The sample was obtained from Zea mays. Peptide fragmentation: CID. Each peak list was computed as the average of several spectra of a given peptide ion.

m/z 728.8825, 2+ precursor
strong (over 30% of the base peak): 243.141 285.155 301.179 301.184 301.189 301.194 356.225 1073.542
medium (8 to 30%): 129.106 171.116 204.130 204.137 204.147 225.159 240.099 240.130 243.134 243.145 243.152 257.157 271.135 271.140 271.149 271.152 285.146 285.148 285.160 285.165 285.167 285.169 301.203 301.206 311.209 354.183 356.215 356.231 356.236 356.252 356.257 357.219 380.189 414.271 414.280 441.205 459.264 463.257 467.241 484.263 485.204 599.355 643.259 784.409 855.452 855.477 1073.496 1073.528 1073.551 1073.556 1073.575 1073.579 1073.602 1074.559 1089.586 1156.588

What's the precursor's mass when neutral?
Computed: 1455.750 Da. Method: (m/z − 1.00728) × 2.

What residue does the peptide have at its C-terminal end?
The residue is lysine (K).

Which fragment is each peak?
m/z 204.14: y2 +GK
m/z 301.19: y3 +P
m/z 414.27: y4 +I
m/z 599.36: y6 +AN
m/z 855.48: y9 +ANA
m/z 1073.54: y11 +SM
m/z 171.12: b2 +LG
m/z 285.16: b4 +GG
m/z 1156.59: b13
m/z 129.11: y1-H2O
m/z 271.14: int(GGGV)

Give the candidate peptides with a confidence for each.
LGGGVSMANAANIPGK
Match confidence: 99%

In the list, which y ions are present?
y2, y3, y4, y6, y9 and y11.

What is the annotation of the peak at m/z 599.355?
m/z 599.355 is due to y6, that is, the last 6 residues (ANIPGK), charge 1+.

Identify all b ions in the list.
b2, b4 and b13.